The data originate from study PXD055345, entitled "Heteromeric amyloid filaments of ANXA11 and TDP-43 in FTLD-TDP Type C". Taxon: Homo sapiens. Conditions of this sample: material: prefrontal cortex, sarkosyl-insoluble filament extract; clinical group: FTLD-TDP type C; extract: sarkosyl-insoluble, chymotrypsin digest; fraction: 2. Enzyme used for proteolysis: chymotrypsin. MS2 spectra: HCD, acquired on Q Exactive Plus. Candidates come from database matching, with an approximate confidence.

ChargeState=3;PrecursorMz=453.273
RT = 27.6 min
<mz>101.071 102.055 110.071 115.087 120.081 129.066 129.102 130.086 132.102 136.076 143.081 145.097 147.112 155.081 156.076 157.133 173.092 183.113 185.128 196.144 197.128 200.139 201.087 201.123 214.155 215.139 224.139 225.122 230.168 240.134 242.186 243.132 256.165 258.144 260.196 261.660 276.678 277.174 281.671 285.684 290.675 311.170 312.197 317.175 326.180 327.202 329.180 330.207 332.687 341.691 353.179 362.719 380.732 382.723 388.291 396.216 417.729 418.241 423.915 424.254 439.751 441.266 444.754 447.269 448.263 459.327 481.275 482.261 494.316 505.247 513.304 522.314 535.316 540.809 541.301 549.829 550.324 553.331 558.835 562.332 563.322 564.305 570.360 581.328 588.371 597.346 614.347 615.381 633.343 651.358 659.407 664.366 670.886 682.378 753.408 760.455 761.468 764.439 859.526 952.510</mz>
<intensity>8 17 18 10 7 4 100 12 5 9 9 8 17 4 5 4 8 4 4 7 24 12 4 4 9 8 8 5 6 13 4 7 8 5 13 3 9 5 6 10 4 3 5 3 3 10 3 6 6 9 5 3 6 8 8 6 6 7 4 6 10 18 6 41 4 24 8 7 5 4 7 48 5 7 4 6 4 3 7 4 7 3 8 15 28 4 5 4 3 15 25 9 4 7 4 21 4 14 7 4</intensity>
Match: QLEKVTAEAKIK
Confidence: secure, 99%
Runners-up: none close
Formula: C60H108N16O19; Calculated monoisotopic mass: 1356.7977 Da; Share of listed intensity explained: 52%; Cleavages seen: 11 of 11; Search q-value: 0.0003; Neutral mass: 1356.797 Da
Peak annotations: 129.10 y1-H2O; 447.27 parent-H2O+++; 588.37 y5; 659.41 y6; 459.33 y4; 760.46 y7; 147.11 y1; 102.06 Imm-E; 581.33 b5-NH3; 260.20 y2; 130.09 y1-NH3; 285.68 y5-H2O++; 214.16 a2; 341.69 b6-NH3++; 570.36 y5-H2O; 388.29 y3; 224.14 b2-H2O; 101.07 a1; 481.28 b4-H2O; 540.81 b10-H2O++; 859.53 y8; 682.38 b6-NH3; 558.84 y10++; 482.26 b4-NH3; 230.17 y4++; 549.83 y10-H2O++; 380.73 y7++; 330.21 y6++; 353.18 b3-H2O; 225.12 b2-NH3; 494.32 y9++; 952.51 b9-H2O; 615.38 y11++; 242.19 y2-H2O; 597.35 b11-H2O++; 753.41 b7-NH3; 290.68 b5-H2O++; 550.32 y10-NH3++; 541.30 b10-NH3++; 311.17 internal EAK-H2O; 329.18 internal EAK